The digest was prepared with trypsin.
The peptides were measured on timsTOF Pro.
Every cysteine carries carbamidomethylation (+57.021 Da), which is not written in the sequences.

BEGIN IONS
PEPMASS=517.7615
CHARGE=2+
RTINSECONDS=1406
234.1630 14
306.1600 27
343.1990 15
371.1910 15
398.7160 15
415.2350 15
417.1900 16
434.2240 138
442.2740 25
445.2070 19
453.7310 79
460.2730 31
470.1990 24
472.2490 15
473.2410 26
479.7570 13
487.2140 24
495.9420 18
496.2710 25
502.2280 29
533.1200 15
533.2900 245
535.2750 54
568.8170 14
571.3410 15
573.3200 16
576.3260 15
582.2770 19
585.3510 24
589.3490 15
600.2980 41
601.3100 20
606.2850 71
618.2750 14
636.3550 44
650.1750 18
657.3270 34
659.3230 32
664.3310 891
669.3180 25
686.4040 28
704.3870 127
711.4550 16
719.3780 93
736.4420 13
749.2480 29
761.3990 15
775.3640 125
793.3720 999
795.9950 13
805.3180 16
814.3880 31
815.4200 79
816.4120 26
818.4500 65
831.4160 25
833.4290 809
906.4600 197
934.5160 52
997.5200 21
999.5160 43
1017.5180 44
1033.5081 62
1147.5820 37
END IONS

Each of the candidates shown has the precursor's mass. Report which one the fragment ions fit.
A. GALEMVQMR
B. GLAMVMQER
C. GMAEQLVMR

Answer A: GALEMVQMR.

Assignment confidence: secure, 99%
Peak assignments: y2+ at 306.1600 | y3+ at 434.2240 | y4+ at 533.2900 | y5+ at 664.3310 | y6+ at 793.3720 | y7+ at 906.4600 | y7++ at 453.7310 | b4+ at 371.1910 | b5+ at 502.2280 | b6+ at 601.3100 | y3-NH3+ at 417.1900 | y6-H2O+ at 775.3640 | a4+ at 343.1990